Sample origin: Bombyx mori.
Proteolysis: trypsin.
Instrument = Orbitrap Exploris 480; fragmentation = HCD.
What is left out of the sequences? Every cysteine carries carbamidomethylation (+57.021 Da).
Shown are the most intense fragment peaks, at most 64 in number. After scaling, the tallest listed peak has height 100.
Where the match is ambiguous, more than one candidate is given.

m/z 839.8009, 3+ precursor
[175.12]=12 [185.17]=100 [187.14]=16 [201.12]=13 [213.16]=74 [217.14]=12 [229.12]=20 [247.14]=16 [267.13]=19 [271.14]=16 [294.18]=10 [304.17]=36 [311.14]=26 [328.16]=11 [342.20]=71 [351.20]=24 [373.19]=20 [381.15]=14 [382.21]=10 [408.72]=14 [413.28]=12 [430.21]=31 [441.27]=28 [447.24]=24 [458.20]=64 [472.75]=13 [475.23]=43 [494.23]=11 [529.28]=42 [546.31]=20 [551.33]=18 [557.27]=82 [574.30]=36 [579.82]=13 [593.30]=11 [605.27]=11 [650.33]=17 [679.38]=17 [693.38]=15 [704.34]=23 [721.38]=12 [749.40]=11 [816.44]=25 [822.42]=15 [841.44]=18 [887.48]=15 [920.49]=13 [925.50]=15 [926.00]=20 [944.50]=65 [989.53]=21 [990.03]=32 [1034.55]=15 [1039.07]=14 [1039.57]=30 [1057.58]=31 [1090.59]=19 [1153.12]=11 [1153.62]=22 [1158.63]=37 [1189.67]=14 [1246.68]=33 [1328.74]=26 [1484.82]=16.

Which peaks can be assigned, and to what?
| m/z | ion |
|---|---|
| 294.18 | y2 +FK |
| 351.20 | y3 +G |
| 679.38 | y6 +QSI |
| 816.44 | y7 +H |
| 408.72 | y7(2+) |
| 887.48 | y8 +A |
| 944.50 | y9 +G |
| 472.75 | y9(2+) |
| 1057.58 | y10 +L |
| 1158.63 | y11 +T |
| 579.82 | y11(2+) |
| 1328.74 | y13 +GI |
| 1484.82 | y15 +GV |
| 925.50 | y18(2+) +HDL |
| 989.53 | y20(2+) +GA |
| 1039.07 | y21(2+) +V |
| 1153.12 | y23(2+) +EV |
| 213.16 | b2 +LV |
| 342.20 | b3 +E |
| 441.27 | b4 +V |
| 920.49 | b9 |
| 1090.59 | b11 +LG |
| 1189.67 | b12 +V |
| 1246.68 | b13 +G |
| 1039.57 | y10-H2O |
| 185.17 | a2 |
| 413.28 | a4 |
| 201.12 | internal SI |
| 229.12 | internal VE |
| 381.15 | internal GAHD |
| 926.00 | y18(2+) 13C |
| 990.03 | y20(2+) 13C |
| 1153.62 | y23(2+) 13C |

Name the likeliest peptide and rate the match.
LVEVVGAHDLGVGITLGAHQSIGFK
Assignment confidence: 99%

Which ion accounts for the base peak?
The ion at m/z 185.17 is a2, corresponding to the first 2 residues (LV), charge 1+, minus CO.

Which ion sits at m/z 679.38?
m/z 679.38, ion y6, the last 6 residues (QSIGFK), charge 1+.